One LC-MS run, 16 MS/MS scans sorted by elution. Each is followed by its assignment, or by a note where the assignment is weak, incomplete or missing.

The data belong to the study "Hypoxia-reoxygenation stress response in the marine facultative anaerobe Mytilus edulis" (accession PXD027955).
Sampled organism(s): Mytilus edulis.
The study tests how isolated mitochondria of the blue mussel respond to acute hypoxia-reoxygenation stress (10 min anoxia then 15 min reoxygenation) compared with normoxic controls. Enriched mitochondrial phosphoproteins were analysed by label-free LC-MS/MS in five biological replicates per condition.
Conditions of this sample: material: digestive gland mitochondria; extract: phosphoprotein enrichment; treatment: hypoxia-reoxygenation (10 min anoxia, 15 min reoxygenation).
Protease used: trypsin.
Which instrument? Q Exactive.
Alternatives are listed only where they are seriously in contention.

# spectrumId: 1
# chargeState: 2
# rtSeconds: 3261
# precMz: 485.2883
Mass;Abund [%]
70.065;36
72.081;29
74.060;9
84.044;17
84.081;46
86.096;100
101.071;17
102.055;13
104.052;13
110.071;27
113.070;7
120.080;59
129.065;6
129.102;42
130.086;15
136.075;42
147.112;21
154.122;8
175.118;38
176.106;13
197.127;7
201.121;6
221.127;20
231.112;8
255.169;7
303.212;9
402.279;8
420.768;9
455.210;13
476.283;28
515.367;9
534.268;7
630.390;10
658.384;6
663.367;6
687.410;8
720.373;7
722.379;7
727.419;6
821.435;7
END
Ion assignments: y1 (147.112) | y4 (515.367) | y5 (630.390) | y7++ (420.768) | b4 (455.210) | y1-H2O (129.102) | y1-NH3 (130.086) | a1 (102.055) | prec-H2O++ (476.283) | imm(P) (70.065) | imm(V) (72.081) | imm(E-H2O) (84.044) | imm(K-NH3) (84.081) | imm(L/I) (86.096)
Top candidate: EPLDVRLK [likely]

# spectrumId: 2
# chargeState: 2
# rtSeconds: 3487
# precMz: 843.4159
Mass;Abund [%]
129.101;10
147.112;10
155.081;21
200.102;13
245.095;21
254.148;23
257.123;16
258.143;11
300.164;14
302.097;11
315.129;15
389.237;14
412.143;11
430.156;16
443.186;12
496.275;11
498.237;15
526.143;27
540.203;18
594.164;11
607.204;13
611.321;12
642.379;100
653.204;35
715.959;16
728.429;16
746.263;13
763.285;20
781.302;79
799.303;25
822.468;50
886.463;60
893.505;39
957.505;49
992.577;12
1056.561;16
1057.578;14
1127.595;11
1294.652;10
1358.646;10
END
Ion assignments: none
Top candidate: no reliable match
Some peaks fit a peptide that may have been co-isolated: GAAGADDAVAPM[+15.9949]PGVIEK, charge 2, m/z 842.91; its peaks: y1 (147.112) | b3 (200.102) | b4 (257.123) | y3 (389.237) | b6 (443.186) | y6 (642.379) | y9 (957.505)

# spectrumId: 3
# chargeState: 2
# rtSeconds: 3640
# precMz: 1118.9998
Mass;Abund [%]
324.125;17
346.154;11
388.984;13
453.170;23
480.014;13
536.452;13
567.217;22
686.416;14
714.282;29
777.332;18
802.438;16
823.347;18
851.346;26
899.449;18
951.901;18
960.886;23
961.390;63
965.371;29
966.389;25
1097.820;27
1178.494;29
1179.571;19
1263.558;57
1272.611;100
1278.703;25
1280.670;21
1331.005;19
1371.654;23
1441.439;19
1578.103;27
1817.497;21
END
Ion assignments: y8 (899.449) | y11 (1272.611) | b3 (324.125) | b4 (453.170) | b5 (567.217) | b6 (714.282) | b7 (851.346) | b8 (965.371) | b16++ (960.886) | b16-H2O++ (951.901) | a7 (823.347)
Top candidate: GEHENFHNPFEHTETNIGK [probable]
Mass error: -3.7 ppm

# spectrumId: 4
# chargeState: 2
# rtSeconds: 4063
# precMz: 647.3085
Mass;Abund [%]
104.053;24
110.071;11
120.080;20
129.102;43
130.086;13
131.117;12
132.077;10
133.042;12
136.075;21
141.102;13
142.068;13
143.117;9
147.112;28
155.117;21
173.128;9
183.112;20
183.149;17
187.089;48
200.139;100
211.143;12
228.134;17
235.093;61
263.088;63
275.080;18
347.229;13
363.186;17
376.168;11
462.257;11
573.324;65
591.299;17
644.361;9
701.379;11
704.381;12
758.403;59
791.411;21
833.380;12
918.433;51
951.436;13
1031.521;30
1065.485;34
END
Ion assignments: y1 (147.112) | y3 (363.186) | y5 (573.324) | y6 (644.361) | y7 (701.379) | y8 (758.403) | y9 (918.433) | y10 (1031.521) | b2 (263.088) | b3 (376.168) | y1-H2O (129.102) | y1-NH3 (130.086) | a2 (235.093) | int PL-CO (183.149) | int PL (211.143) | int C[+57.0215]GG (275.080) | imm(M) (104.053) | imm(C(cam)) (133.042)
Top candidate: MMLC[+57.0215]GGAPLSEK [probable]
Mass error: +7.5 ppm

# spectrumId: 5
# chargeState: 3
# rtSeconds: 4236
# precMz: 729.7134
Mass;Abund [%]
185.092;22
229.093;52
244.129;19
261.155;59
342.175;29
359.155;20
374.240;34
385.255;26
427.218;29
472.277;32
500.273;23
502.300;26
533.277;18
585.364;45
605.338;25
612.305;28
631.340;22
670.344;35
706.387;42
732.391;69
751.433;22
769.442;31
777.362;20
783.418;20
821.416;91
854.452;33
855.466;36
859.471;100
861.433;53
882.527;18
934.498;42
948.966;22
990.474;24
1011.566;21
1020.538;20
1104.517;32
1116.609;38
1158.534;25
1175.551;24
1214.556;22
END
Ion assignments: none
Top candidate: unidentified
Some peaks fit a peptide that may have been co-isolated: IKETLPSLEANEETEQINK, charge 3, m/z 729.38; its peaks: y2 (261.155) | y3 (374.240) | b4 (472.277) | y4 (502.300) | b5 (585.364) | y5 (631.340) | y6 (732.391) | b7 (769.442) | y7 (861.433) | b8 (882.527) | y8 (990.474) | b9 (1011.566) | y9 (1104.517) | y10 (1175.551)

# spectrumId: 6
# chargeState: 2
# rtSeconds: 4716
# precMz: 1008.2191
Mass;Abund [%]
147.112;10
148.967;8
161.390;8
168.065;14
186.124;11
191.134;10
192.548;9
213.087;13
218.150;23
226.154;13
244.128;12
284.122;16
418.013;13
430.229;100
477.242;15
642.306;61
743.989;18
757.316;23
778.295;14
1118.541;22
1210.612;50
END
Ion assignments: none
Top candidate: no peptide assigned

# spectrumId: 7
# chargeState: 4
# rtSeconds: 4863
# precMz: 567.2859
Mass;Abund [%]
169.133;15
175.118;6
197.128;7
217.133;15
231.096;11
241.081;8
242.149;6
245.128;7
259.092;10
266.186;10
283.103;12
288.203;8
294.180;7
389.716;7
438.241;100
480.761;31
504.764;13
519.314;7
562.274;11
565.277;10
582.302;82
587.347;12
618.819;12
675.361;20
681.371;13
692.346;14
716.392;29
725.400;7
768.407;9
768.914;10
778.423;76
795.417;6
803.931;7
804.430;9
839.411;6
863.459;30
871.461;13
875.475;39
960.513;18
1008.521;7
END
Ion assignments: none
Top candidate: unidentified

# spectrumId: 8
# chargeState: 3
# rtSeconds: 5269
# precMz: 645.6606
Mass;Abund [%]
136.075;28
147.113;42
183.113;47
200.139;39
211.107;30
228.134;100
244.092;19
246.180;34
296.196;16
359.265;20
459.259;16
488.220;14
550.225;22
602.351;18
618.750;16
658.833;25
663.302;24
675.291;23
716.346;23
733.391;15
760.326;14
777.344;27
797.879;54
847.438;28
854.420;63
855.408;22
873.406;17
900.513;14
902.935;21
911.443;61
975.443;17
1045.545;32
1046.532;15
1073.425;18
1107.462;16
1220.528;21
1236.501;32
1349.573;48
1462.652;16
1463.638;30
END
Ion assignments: y1 (147.113) | y2 (246.180) | y3 (359.265) | y5 (602.351) | y6 (733.391) | y7 (847.438) | y9 (1045.545) | y11++ (658.833) | y12++ (716.346) | y13++ (797.879) | y14++ (854.420) | y15++ (911.443) | b2 (228.134) | y15-NH3++ (902.935) | b2-NH3 (211.107) | b7-NH3 (873.406) | a2 (200.139) | int NE (244.092) | int MNEL (488.220) | int YDRD (550.225) | imm(Y) (136.075)
Top candidate: INLYDRDPTNMNELVK [confident]
Mass error: +1.7 ppm

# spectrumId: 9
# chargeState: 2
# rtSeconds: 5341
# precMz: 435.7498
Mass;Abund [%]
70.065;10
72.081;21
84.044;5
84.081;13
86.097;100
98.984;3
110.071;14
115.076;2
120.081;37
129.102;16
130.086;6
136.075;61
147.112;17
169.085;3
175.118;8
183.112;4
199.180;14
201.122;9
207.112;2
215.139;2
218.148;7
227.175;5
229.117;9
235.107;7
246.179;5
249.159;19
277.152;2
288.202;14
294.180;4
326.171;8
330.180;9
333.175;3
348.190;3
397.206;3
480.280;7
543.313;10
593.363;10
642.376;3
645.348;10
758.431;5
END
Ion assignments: y1 (147.112) | y2 (246.179) | y6 (642.376) | b2 (229.117) | b3 (326.171) | b4 (397.206) | y1-H2O (129.102) | y1-NH3 (130.086) | a2 (201.122) | imm(P) (70.065) | imm(V) (72.081) | imm(K-NH3) (84.081) | imm(L/I) (86.097)
Top candidate: DLPADIVK [likely]

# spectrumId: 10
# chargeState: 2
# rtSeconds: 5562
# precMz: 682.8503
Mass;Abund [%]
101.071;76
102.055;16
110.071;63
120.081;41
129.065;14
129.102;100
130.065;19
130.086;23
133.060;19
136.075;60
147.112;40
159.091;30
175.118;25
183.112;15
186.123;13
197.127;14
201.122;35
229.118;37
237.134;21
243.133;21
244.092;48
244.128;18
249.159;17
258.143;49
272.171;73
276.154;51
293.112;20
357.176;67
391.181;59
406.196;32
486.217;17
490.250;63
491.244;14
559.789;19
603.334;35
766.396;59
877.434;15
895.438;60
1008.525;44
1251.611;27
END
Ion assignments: y1 (147.112) | y2 (276.154) | y3 (391.181) | y4 (490.250) | y5 (603.334) | y6 (766.396) | y7 (895.438) | y8 (1008.525) | y10 (1251.611) | b2 (229.118) | b3 (357.176) | y1-H2O (129.102) | y1-NH3 (130.086) | y2-H2O (258.143) | y7-H2O (877.434) | y9-H2O++ (559.789) | a2 (201.122) | int LE (243.133) | int DQ (244.092) | int EY (293.112) | int LEY (406.196) | int DQLE (486.217) | imm(Q) (101.071) | imm(E) (102.055) | imm(Y) (136.075)
Top candidate: IDQLEYIVDEK [confident]
Mass error: -0.8 ppm

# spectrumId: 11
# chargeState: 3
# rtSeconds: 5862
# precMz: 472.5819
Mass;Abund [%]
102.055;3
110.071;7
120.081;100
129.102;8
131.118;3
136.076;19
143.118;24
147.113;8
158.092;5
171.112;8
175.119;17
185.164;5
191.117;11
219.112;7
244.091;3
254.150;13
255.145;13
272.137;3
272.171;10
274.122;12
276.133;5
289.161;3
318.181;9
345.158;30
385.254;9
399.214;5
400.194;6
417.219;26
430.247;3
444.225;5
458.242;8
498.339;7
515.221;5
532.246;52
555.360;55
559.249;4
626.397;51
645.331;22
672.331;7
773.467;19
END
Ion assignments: y1 (175.119) | y2 (289.161) | y3 (417.219) | y4 (532.246) | y5 (645.331) | b2 (274.122) | b3 (345.158) | b4 (458.242) | b6 (672.331) | y1-NH3 (158.092) | y2-NH3 (272.137) | y3-NH3 (400.194) | y4-NH3 (515.221) | a4 (430.247) | int C[+57.0215]AIV (444.225)
Top candidate: LC[+57.0215]AIVDVIDQNR [confident]
Mass error: +0.0 ppm

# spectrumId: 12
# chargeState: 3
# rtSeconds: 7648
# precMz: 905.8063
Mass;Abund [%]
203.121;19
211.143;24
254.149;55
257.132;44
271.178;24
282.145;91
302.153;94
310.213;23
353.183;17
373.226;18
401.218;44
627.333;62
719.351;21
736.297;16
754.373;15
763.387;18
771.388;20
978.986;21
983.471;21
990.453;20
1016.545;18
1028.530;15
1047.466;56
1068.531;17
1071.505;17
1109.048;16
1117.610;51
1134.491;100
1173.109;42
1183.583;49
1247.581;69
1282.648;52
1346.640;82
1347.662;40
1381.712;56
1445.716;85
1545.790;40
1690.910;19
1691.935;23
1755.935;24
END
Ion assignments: y5 (627.333) | y8 (990.453) | y9 (1047.466) | y10 (1134.491) | y11 (1247.581) | y12 (1346.640) | y13 (1445.716) | b3 (302.153) | b4 (401.218) | y4-NH3++ (257.132) | y9-CH4SO (983.471) | y11-CH4SO (1183.583) | y12-CH4SO (1282.648) | y13-CH4SO (1381.712) | a4 (373.226) | int PI (211.143) | int PIV (310.213)
Top candidate: GLMVVTGSESPIVVVLSGSM[+15.9949]EPAFHR [probable]
Mass error: +7.3 ppm

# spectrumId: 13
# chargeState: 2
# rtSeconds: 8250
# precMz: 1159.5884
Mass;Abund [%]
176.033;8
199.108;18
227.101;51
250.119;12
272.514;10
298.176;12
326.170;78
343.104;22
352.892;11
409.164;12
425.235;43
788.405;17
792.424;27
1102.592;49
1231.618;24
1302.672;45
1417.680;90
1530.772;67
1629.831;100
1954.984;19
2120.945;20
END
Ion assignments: y10 (1102.592) | y11 (1231.618) | y12 (1302.672) | y13 (1417.680) | y14 (1530.772) | y15 (1629.831) | y18 (1954.984) | int PE-CO (199.108) | int PE (227.101) | int PEV (326.170) | int PEVV (425.235)
Top candidate: EAYPEVVIDAETQLENGVVSR [probable]
Mass error: +8.0 ppm

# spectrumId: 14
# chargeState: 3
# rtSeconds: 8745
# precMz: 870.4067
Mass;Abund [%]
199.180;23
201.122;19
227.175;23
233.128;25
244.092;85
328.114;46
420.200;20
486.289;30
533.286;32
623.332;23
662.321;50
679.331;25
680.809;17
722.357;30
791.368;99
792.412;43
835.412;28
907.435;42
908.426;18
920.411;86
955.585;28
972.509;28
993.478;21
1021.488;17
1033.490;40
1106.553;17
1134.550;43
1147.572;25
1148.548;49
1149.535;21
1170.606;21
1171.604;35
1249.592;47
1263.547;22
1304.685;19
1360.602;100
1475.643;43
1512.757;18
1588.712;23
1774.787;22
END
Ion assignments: none
Top candidate: unidentified

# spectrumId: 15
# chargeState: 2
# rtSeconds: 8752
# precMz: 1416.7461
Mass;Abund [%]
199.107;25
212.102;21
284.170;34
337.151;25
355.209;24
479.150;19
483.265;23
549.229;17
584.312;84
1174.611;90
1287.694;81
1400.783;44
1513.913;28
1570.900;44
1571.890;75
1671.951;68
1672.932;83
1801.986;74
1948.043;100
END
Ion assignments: y2 (284.170) | y3 (355.209) | y4 (483.265) | y5 (584.312) | y11 (1174.611) | y12 (1287.694) | y13 (1400.783) | y15 (1570.900) | y16 (1671.951) | y18 (1948.043) | b2 (199.107) | int PN (212.102) | y15 isotope (1571.890)
Top candidate: TPNPSSTSLFETGLLISSGLFVTQAHK [probable]
Mass error: +2.5 ppm

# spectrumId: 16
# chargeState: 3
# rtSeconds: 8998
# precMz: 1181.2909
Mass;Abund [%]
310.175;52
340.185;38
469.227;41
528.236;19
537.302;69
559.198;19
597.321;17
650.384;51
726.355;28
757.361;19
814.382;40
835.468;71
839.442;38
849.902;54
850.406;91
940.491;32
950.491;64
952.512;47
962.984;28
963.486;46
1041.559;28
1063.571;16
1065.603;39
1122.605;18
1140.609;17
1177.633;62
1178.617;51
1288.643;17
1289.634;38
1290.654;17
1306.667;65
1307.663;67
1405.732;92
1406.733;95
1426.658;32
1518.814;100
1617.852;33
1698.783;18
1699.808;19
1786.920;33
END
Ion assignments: y2 (310.175) | y4 (537.302) | y5 (650.384) | y7 (835.468) | y8 (950.491) | y9 (1063.571) | y10 (1177.633) | y11 (1306.667) | y12 (1405.732) | y13 (1518.814) | b9 (1065.603) | b17++ (962.984) | y11-H2O (1288.643) | y11-NH3 (1289.634) | int IPE (340.185) | int PEIE (469.227) | int PEIEK (597.321) | b17++ isotope (963.486) | y11 isotope (1307.663) | y12 isotope (1406.733)
Top candidate: LIPEIEKELTTVDEENAVIVENLDGQINLYK [probable]
Mass error: +1.6 ppm